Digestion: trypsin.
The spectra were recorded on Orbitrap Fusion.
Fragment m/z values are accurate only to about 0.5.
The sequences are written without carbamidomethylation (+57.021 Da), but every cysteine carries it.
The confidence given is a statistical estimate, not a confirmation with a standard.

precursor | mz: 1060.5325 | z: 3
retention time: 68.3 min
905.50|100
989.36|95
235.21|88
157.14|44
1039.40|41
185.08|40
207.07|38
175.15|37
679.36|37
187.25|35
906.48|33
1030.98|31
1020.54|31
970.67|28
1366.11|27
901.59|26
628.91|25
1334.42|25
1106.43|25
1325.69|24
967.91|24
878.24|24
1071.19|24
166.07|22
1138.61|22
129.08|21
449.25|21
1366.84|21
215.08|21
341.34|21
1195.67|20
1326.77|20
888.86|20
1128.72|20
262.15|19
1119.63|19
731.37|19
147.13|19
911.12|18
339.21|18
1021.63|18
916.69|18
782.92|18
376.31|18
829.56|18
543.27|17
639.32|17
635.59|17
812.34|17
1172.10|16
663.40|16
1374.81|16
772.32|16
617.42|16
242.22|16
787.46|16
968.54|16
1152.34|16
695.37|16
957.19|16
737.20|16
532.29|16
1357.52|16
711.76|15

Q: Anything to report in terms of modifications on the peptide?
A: Yes - oxidation on M11.

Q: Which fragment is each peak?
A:
| m/z | ion |
|---|---|
| 147.13 | y1 |
| 532.29 | y6 |
| 679.36 | y7 |
| 905.50 | y9 |
| 1020.54 | y10 |
| 1119.63 | y11 |
| 628.91 | y12^2+ |
| 737.20 | y14^2+ |
| 772.32 | y15^2+ |
| 1366.11 | y25^2+ |
| 957.19 | y26^3+ |
| 989.36 | y27^3+ |
| 215.08 | b2 |
| 449.25 | b4 |
| 1325.69 | b11 |
| 663.40 | b11^2+ |
| 1030.98 | b18^2+ |
| 129.08 | y1-H2O |
| 187.25 | a2 |
| 1357.52 | y13 or y25-H2O^2+ |
| 906.48 | y9 isotope |
| 1021.63 | y10 isotope |
| 1326.77 | b11 isotope |

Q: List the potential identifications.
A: TLPHPFVDRDM(+15.99)VIVADTHVDPEFGTGAVK
Est. probability: 0.99

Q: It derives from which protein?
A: Valine--tRNA ligase (valS, I7G5N8), residues 254 to 282.